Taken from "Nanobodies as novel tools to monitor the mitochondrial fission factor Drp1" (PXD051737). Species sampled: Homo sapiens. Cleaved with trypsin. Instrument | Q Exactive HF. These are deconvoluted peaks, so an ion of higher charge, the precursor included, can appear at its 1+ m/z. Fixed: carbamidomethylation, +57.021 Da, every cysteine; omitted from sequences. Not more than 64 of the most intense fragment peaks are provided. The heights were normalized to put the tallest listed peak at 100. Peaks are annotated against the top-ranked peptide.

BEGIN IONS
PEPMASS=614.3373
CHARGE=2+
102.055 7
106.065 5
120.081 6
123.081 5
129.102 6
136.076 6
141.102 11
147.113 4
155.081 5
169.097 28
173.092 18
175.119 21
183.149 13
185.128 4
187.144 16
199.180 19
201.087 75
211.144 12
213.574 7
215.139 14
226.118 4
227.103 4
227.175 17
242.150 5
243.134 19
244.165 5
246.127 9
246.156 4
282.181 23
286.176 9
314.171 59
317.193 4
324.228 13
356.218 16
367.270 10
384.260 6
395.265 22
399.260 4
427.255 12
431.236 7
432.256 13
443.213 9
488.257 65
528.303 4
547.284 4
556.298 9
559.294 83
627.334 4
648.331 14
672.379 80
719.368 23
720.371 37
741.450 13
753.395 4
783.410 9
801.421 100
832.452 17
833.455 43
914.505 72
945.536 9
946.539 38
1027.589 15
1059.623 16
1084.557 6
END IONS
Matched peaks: E immonium 102.055, a2 173.092, y1 175.119, int. LA 185.128, int. IL-CO 199.180, b2 201.087, int. EI-CO 215.139, int. IL 227.175, int. LAG 242.150, int. EI 243.134, y2 246.156, a3 286.176, b3 314.171, y3 317.193, int. EIL 356.218, a4 399.260, b4 427.255, y4 431.236, y5 488.257, a5 528.303, b5 556.298, y6 559.294, y7 672.379, y8-H2O 783.410, y8 801.421, y9 914.505, y10 1027.589
Best hit: AEILELAGNAAR [99%]
Modifications: none
Chemical formula: C52H90N16O18
Calculated monoisotopic mass: 1226.6619 Da
Error: -1.5 ppm
Share of listed intensity explained: 62%
Bond coverage: 10 of 11
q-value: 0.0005
Observed mass: 1226.660 Da
Peptide ends: one end was not made by the enzyme